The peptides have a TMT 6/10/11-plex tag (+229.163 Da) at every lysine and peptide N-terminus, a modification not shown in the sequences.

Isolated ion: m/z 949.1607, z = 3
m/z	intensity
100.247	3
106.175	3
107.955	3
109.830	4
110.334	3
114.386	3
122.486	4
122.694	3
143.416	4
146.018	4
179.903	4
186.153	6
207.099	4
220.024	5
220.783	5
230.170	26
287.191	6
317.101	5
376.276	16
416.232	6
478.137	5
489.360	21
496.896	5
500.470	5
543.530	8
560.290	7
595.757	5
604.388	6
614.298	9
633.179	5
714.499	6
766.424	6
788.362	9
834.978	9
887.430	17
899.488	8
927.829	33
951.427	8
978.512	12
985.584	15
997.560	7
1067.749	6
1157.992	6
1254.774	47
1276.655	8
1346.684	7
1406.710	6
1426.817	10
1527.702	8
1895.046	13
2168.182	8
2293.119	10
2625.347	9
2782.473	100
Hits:
1) GEM(+15.99)DSSVPELEGDLRGPQVDIK | 99%
Mass error: +0.8 ppm | Intensity explained: 51% | Bonds covered: 12 of 21
Fragment assignments:
100.247	3	unknown
106.175	3	unknown
107.955	3	unknown
109.830	4	unknown
110.334	3	unknown
114.386	3	unknown
122.486	4	unknown
122.694	3	unknown
143.416	4	unknown
146.018	4	unknown
179.903	4	unknown
186.153	6	unknown
207.099	4	unknown
220.024	5	unknown
220.783	5	unknown
230.170	26	cleaved tag
287.191	6	b1
317.101	5	unknown
376.276	16	y1
416.232	6	b2
478.137	5	unknown
489.360	21	y2
496.896	5	unknown
500.470	5	unknown
543.530	8	unknown
560.290	7	unknown
595.757	5	unknown
604.388	6	y3
614.298	9	b4-CH4SO
633.179	5	unknown
714.499	6	unknown
766.424	6	unknown
788.362	9	b6-CH4SO
834.978	9	y13 2+
887.430	17	b7-CH4SO
899.488	8	unknown
927.829	33	precursor-CH4SO 3+
951.427	8	b7
978.512	12	unknown
985.584	15	y7
997.560	7	y16 2+
1067.749	6	unknown
1157.992	6	unknown
1254.774	47	y9
1276.655	8	unknown
1346.684	7	unknown
1406.710	6	unknown
1426.817	10	y11
1527.702	8	b13-CH4SO
1895.046	13	y15
2168.182	8	y18
2293.119	10	b20-CH4SO
2625.347	9	unknown
2782.473	100	unknown

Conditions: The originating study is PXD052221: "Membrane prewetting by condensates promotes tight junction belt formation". The analysed material came from Canis lupus familiaris. Experimental condition: strain: MDCK-II. Peptides were generated by digestion with trypsin. These spectra were measured on Orbitrap Fusion Lumos.